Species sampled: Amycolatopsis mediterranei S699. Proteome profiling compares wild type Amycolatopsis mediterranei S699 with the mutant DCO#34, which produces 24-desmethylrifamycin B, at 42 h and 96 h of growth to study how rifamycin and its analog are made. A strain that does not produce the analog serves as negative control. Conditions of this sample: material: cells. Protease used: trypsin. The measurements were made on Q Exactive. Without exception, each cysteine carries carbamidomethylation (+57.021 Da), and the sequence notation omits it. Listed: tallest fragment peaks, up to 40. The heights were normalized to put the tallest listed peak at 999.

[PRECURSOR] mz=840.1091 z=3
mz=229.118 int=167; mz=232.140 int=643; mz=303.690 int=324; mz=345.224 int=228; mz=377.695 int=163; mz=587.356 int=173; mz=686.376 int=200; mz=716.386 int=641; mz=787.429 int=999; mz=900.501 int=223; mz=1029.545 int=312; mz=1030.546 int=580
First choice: AATSGLSFGTPTIGEVELAEEIIGR
Estimated confidence: very likely
Modifications: none
Formula: C110H180N28O39
Calculated mass: 2517.2962 Da
Precursor error: +3.7 ppm
Intensity explained: 73%
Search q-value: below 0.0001
Protein match: Glutamate-1-semialdehyde 2,1-aminomutase (hemL, A0A9R0U5X9)
Species: Amycolatopsis mediterranei
Measured neutral mass: 2517.305 Da
Ion assignments:
787.429  y_7
232.140  y_2
716.386  y_6
1029.545  y_9
345.224  y_3
900.501  y_8
587.356  y_5
229.118  EV internal